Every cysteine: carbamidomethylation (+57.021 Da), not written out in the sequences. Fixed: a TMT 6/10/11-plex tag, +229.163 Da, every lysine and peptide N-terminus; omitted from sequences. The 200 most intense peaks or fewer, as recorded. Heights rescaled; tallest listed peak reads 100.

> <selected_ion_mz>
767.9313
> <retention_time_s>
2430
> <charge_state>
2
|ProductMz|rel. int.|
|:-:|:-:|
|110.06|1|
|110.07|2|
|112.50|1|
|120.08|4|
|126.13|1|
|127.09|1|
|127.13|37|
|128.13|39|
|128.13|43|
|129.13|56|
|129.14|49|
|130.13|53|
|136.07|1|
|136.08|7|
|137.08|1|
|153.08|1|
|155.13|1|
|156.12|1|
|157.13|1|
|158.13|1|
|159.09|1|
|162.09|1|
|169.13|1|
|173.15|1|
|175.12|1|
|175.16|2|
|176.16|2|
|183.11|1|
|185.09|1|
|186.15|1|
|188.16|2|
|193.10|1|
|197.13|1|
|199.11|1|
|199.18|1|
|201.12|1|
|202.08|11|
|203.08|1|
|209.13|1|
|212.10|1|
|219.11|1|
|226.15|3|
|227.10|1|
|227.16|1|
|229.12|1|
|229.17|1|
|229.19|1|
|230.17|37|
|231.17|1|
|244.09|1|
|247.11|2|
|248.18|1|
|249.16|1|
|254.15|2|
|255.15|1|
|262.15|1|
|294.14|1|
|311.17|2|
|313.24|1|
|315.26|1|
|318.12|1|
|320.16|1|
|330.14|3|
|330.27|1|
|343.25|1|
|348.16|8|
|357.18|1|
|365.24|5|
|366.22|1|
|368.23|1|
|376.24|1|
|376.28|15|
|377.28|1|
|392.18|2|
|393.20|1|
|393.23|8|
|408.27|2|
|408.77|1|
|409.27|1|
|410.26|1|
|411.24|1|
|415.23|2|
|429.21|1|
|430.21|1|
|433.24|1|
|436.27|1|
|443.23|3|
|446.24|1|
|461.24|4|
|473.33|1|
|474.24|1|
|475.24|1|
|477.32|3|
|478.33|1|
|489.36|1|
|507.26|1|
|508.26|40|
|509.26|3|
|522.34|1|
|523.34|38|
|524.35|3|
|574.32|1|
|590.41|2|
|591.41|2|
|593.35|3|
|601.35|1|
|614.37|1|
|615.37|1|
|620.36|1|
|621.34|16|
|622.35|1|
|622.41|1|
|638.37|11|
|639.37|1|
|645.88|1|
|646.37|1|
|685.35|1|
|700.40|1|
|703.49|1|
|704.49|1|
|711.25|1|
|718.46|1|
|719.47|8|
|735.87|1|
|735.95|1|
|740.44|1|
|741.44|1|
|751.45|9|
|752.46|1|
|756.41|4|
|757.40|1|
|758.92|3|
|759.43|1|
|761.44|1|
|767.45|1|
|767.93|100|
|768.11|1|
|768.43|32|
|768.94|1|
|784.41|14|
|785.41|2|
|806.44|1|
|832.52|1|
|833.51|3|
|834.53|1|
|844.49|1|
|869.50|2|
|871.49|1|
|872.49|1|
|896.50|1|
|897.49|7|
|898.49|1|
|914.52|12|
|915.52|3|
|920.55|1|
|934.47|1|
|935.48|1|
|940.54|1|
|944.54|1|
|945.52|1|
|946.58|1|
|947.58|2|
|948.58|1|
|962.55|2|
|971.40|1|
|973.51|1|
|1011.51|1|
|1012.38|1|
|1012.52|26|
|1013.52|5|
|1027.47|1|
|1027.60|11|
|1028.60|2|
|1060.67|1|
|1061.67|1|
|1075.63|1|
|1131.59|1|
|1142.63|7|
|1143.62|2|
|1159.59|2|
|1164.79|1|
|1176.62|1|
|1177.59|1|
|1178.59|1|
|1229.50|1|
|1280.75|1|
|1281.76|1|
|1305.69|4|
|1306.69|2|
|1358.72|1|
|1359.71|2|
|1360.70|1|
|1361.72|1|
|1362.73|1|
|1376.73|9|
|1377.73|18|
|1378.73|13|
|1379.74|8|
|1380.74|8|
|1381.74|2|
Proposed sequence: YDIYLDFK (confidence 99%)
Modifications: only the fixed ones | Calculated mass: 1533.8485 Da | Backbone bonds with an ion: 7 of 7 | Observed mass: 1533.848 Da | Stretches of unproven order: none
Peak annotations: 120.08 (Imm-F), 126.13 (reporter ion), 127.13 (reporter ion), 128.13 (reporter ion), 128.13 (reporter ion), 129.13 (reporter ion), 129.14 (reporter ion), 130.13 (reporter ion), 136.08 (Imm-Y), 137.08 (Imm-Y 13C), 201.12 (int. DI-CO), 229.12 (int. DI), 230.17 (whole tag), 231.17 (whole tag 13C), 365.24 (a1), 376.28 (y1), 377.28 (y1 13C), 392.18 (int. DIY), 393.23 (b1), 508.26 (b2), 509.26 (b2 13C), 523.34 (y2), 524.35 (y2 13C), 593.35 (a3), 620.36 (y3-H2O), 621.34 (b3), 622.35 (b3 13C), 638.37 (y3), 639.37 (y3 13C), 751.45 (y4), 752.46 (y4 13C), 756.41 (a4), 758.92 (prec-H2O 2+), 759.43 (prec-H2O 2+ 13C), 767.93 (prec 2+), 768.43 (prec 2+ 13C), 768.94 (prec 2+ 13C2), 784.41 (b4), 785.41 (b4 13C), 869.50 (a5), 896.50 (y5-H2O), 897.49 (b5), 898.49 (b5 13C), 914.52 (y5), 915.52 (y5 13C), 1012.52 (b6), 1013.52 (b6 13C), 1027.60 (y6), 1028.60 (y6 13C), 1131.59 (a7), 1142.63 (y7), 1159.59 (b7)

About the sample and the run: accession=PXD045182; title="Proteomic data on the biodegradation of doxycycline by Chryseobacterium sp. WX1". Biological source: Chryseobacterium sp. P567. The sample: strain: WX1; material: cells; time: 24 h; medium: doxycycline degradation medium. Digestion protease: trypsin. Run on Orbitrap Exploris 480, fragmented with HCD.